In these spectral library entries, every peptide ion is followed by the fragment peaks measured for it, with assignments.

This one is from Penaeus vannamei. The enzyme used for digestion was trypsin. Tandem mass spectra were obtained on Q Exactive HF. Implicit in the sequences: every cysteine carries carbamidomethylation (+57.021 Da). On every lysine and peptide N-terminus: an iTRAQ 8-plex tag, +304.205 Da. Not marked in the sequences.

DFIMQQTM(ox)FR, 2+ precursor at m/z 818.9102
230.113; 100 / 786.910; 88 <prec-CH4SO²⁺> / 420.237; 69 <b_1> / 201.182; 62
219.192; 44 / 175.119; 43 <y_1> / 110.071; 41 / 1268.612; 35
145.099; 33 / 599.806; 32 / 203.183; 28 / 1153.581; 27 <y_9-CH4SO>
305.208; 23 / 451.314; 23 / 567.307; 22 <b_2> / 147.109; 20
141.093; 20 / 323.218; 20 / 274.187; 19 / 376.242; 19
221.194; 18 / 370.171; 18 / 811.431; 18 <b_4> / 136.076; 17
205.190; 17 / 301.150; 16 / 143.101; 16 / 353.218; 16
554.292; 16 / 680.393; 15 <b_3> / 1430.716; 15 / 893.426; 15 <y_7-CH4SO>
482.260; 15 / 163.111; 15 / 483.256; 15 / 314.170; 14
213.087; 14 / 253.079; 13 / 418.291; 13 / 379.208; 13
ID confidence: 0.90
Other contenders: DFIM(ox)QQTMFR (0.10)